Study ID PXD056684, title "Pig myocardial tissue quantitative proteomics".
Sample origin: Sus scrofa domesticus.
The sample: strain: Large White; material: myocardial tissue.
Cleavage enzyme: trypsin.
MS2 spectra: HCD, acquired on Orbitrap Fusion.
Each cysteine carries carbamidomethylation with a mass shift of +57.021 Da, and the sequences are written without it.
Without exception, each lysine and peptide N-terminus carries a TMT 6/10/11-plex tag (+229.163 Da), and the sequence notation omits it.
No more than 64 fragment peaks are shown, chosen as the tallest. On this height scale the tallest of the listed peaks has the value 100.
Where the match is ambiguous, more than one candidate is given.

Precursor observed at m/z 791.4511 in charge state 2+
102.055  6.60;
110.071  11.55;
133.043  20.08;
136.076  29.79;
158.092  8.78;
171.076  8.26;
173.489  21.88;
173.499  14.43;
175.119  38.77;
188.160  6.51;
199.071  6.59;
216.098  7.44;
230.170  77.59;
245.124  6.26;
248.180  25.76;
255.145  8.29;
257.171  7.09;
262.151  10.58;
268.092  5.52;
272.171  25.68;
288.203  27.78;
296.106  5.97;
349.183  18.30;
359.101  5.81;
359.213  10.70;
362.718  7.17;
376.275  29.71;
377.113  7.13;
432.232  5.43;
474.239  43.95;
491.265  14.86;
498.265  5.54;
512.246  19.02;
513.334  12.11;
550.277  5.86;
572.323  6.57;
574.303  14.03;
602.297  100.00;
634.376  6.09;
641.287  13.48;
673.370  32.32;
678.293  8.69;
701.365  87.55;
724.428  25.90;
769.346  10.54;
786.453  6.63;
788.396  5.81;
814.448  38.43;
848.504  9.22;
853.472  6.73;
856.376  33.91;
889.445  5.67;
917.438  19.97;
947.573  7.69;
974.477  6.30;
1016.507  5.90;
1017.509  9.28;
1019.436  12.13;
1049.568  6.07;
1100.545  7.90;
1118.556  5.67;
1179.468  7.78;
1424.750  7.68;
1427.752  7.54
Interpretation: FGVTITVHPEPR
Posterior probability: 0.90
Mods: only the fixed ones | Calculated monoisotopic mass: 1580.8878 Da | Error: -0.1 ppm | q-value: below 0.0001 | Neutral mass: 1580.888 Da | Residues the ladder does not order: F1-V3, I5-T6, P9-E10
Labelled peaks:
230.170,intact tag
175.119,y1
272.171,y2
110.071,imm H
848.504,b6
158.092,y1-NH3
255.145,y2-NH3
947.573,b7
102.055,imm E
634.376,b4
1049.568,y9
498.265,y4
Probable co-eluting peptide: EDQVLCTDCYSQEYSSR [z=3] - y2 262.151, y3 349.183, b2 474.239, y4 512.246, b3 602.297, y5 641.287, b4 701.365, y6 769.346, b5 814.448, y7 856.376, b6 974.477, y8 1019.436, y9 1179.468